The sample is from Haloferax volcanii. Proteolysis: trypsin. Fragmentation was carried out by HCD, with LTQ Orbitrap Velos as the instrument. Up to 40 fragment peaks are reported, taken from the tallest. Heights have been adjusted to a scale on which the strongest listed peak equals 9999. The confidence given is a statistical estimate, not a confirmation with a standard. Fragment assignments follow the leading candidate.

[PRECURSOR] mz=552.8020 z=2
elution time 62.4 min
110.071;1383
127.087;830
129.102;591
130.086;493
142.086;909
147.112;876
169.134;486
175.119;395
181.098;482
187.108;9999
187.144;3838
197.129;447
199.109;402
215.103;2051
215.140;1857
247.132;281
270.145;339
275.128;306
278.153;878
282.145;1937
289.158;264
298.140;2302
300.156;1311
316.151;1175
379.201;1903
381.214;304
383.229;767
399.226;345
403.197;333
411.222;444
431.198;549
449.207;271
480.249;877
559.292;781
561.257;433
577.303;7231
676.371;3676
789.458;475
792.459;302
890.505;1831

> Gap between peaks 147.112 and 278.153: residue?
Between the peaks lies a gap of 131.041, matching methionine (M), for which the residue mass is 131.040.

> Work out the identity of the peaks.
147.112: y1; 278.153: y2; 379.201: y3; 480.249: y4; 577.303: y5; 289.158: y5^2; 676.371: y6; 789.458: y7; 890.505: y8; 215.103: b2; 316.151: b3; 129.102: y1-H2O; 130.086: y1-NH3; 559.292: y5-H2O; 298.140: b3-H2O; 411.222: b4-H2O; 187.108: a2; 169.134: VP-CO internal; 181.098: PT-H2O internal; 187.144: TI-CO internal; 197.129: VP internal; 199.109: PT internal; 215.140: TI internal; 282.145: PTT-H2O internal; 300.156: PTT internal; 399.226: VPTT internal; 431.198: PTTM internal

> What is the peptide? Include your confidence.
DVTIVPTTMK
Probability correct: 0.99
Other contenders: nothing close

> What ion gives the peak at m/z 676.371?
The signal at m/z 676.371 is annotated y6: the last 6 residues (VPTTMK), charge 1+.

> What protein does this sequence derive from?
Putative nickel insertion protein (larC, A0A8T5C467), residues 371 to 380.